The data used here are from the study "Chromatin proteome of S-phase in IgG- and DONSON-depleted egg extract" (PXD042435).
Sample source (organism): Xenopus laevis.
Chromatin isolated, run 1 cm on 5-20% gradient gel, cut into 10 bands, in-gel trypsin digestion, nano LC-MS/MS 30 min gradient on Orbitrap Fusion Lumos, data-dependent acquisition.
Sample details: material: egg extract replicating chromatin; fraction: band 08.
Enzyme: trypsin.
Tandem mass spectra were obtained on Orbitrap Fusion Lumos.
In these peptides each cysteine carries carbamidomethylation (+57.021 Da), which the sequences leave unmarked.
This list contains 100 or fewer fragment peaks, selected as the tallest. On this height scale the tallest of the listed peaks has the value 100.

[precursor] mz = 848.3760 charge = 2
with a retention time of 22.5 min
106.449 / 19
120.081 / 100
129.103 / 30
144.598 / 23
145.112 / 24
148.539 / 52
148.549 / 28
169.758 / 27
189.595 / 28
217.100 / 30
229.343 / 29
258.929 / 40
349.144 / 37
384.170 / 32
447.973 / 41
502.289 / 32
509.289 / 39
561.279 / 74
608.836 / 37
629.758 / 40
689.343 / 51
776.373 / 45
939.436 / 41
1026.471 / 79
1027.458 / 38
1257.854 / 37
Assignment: SGGFSSFSYSGAPMASR
Certainty: 90%
Modified residues: none; Theoretical neutral mass: 1694.7359 Da; Mass error: +0.9 ppm; Share of listed intensity explained: 37%; Precursor neutral mass: 1694.737 Da
Labelled peaks: 120.081 imm. F, 1026.471 y10, 561.279 y5, 689.343 y7, 776.373 y8, 939.436 y9